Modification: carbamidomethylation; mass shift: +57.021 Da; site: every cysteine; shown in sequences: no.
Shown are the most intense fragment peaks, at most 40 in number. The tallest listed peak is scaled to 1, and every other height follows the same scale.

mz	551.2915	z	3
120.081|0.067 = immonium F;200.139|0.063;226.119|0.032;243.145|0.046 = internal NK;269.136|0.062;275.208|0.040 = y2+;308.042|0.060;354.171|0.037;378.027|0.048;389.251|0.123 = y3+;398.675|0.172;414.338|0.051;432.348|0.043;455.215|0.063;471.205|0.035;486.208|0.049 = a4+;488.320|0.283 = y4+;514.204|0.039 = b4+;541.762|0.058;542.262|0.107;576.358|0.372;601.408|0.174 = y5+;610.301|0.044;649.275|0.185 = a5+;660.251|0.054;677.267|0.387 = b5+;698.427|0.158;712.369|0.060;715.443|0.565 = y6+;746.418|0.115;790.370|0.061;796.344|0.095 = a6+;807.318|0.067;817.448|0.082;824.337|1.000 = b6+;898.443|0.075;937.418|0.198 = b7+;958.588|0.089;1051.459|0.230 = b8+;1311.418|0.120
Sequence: FDNHYFINLVNKK
Confidence in the match: high, 98%
Mods: none | Molecular formula: C78H114N20O20 | Theoretical neutral mass: 1650.8518 Da | Precursor error: +0.5 ppm | Matched intensity: 62% | Bond coverage: 8 of 12 | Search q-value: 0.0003 | Neutral mass: 1650.853 Da

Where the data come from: Proteolytic enzyme: trypsin. The peptides were measured on Q Exactive.